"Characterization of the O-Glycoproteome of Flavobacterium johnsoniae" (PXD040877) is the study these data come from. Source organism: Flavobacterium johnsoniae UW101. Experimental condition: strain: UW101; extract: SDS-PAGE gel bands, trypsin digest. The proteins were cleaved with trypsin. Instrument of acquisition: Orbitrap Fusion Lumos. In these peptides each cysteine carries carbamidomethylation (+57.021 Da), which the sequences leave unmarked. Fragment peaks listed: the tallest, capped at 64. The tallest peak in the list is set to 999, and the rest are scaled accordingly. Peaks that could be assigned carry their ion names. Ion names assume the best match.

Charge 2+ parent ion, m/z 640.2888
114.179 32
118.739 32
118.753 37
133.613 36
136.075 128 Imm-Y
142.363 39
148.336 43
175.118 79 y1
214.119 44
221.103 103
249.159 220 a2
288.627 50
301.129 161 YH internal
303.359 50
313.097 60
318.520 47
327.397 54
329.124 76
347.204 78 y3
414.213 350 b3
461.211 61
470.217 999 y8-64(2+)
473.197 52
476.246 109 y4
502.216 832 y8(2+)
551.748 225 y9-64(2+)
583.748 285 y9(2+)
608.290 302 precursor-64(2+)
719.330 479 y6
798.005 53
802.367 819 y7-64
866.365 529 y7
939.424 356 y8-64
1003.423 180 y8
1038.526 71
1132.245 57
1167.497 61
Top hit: IYHM(ox)NEEATR
Assignment confidence: 0.99
Mods: oxidation on M4; Precursor mass error: -2.5 ppm; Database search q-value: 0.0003; Source protein: DUF4254 domain-containing protein (Fjoh_1045, A5FL35); Protein's organism: Flavobacterium johnsoniae; Residues the ladder does not order: N5-E6, A8-T9